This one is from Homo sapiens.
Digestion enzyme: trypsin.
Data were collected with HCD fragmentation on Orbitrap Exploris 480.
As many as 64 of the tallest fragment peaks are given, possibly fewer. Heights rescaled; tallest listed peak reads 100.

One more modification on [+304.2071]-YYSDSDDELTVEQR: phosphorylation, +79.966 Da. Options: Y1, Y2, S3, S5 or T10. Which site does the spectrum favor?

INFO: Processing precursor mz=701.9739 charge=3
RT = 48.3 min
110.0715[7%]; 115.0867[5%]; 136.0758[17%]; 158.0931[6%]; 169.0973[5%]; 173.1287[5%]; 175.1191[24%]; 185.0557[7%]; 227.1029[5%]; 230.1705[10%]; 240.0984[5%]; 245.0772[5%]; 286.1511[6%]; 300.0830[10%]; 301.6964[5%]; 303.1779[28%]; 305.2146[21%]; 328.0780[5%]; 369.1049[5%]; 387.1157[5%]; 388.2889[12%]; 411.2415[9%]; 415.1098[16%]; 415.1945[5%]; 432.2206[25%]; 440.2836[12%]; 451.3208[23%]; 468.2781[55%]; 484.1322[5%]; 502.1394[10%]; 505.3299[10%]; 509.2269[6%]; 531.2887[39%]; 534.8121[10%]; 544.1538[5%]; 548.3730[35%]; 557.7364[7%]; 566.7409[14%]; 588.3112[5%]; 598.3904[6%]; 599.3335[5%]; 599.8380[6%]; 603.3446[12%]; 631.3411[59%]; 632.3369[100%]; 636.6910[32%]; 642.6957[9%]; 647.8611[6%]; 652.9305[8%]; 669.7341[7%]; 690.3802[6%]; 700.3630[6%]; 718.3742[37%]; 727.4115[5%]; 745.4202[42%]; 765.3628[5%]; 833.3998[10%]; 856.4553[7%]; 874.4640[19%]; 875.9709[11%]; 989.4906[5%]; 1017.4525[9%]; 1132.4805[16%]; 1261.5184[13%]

The ions b3 at 718.3742 and b4 at 833.3998 fit S5 and not S3. Ion(s) b2 at 631.3411, b3 at 718.3742 and b4 at 833.3998: match for S5, no match for Y2. Putting the modification on S5 matches b1 at 468.2781, b2 at 631.3411 and b3 at 718.3742; putting it on Y1 does not. The position is S5, as in [+304.2071]-YYSDS[+79.9663]DDELTVEQR.

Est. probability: 0.99
Ions assigned:
- 175.1191: y1
- 303.1779: y2
- 432.2206: y3
- 531.2887: y4
- 632.3369: y5
- 745.4202: y6
- 874.4640: y7
- 989.4906: y8
- 468.2781: b1
- 631.3411: b2
- 718.3742: b3
- 833.3998: b4
- 158.0931: y1-NH3
- 286.1511: y2-NH3
- 415.1945: y3-NH3
- 727.4115: y6-H2O
- 856.4553: y7-H2O
- 700.3630: b3-H2O
- 1017.4525: b6-H3PO4
- 1132.4805: b7-H3PO4
- 1261.5184: b8-H3PO4
- 440.2836: a1
- 603.3446: a2
- 690.3802: a3
- 245.0772: internal-DE
- 136.0758: immonium Y
- 305.2146: intact tag